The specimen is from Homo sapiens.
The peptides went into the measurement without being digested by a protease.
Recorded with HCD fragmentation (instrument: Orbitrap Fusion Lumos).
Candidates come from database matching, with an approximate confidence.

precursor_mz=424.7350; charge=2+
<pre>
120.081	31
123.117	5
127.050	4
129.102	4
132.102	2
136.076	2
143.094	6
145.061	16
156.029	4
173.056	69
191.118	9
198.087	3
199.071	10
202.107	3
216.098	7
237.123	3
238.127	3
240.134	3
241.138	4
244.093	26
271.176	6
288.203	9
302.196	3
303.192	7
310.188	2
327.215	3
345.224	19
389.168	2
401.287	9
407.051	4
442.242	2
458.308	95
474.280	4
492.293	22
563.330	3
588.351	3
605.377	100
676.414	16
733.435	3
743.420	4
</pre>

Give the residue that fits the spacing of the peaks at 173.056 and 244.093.
With a residue mass of 71.037, alanine (A) matches the gap of 71.037.

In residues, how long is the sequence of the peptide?
A total of 8 residues.

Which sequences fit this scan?
DGAFGIRI 99%

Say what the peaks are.
132.102 is y1 | 288.203 is y2 | 401.287 is y3 | 458.308 is y4 | 605.377 is y5 | 303.192 is y5 2+ | 676.414 is y6 | 733.435 is y7 | 173.056 is b2 | 244.093 is b3 | 271.176 is y2-NH3 | 588.351 is y5-NH3 | 145.061 is a2 | 216.098 is a3 | 327.215 is int. GIR | 474.280 is int. FGIR | 120.081 is Imm-F

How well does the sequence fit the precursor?
+0.3 ppm, based on a calculated m/z of 424.7349.

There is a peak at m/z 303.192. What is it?
At m/z 303.192 the ion is y5 2+, which denotes the last 5 residues (FGIRI), charge 2+.